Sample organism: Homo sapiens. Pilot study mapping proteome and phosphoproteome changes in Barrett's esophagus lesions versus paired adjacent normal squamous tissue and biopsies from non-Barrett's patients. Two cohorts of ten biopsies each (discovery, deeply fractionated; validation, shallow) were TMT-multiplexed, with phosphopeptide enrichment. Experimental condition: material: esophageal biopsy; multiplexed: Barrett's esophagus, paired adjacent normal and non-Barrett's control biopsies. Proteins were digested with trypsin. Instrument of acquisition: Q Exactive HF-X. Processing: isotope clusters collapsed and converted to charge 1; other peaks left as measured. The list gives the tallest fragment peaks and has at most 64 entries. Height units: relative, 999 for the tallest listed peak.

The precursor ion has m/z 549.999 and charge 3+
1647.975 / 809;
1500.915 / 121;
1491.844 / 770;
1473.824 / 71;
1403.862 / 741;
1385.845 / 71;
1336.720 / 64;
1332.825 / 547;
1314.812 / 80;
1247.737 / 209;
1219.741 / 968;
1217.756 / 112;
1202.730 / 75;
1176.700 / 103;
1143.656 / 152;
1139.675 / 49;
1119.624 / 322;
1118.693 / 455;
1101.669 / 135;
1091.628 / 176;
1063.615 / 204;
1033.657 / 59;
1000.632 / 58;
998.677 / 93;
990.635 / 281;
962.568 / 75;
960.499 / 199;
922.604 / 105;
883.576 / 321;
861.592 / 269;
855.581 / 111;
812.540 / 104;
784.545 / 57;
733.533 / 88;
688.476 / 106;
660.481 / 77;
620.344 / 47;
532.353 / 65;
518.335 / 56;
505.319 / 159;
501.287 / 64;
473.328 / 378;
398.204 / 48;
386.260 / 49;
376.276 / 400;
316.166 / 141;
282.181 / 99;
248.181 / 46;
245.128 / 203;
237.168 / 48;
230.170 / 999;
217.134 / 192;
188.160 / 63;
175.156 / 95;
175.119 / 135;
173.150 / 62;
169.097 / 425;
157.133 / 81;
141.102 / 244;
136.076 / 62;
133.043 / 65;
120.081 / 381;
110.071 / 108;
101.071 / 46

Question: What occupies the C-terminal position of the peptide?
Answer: Lysine (K).

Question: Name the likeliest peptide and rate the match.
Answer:
1) FPALTQEQK(+229.16)K(+229.16) | firm

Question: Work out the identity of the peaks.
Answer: 376.276 = y1+, 733.533 = y2+, 861.592 = y3+, 990.635 = y4+, 1118.693 = y5+, 1219.741 = y6+, 1332.825 = y7+, 1403.862 = y8+, 1500.915 = y9+, 245.128 = b2+, 316.166 = b3+, 1101.669 = y5-NH3+, 1314.812 = y7-H2O+, 1385.845 = y8-H2O+, 217.134 = a2+, 1647.975 = precursor+, 282.181 = PAL internal, 101.071 = imm(Q), 120.081 = imm(F), 230.170 = tag ion

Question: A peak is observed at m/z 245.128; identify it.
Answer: m/z 245.128 is assigned as b2+, that is, the first 2 residues (FP), charge 1+.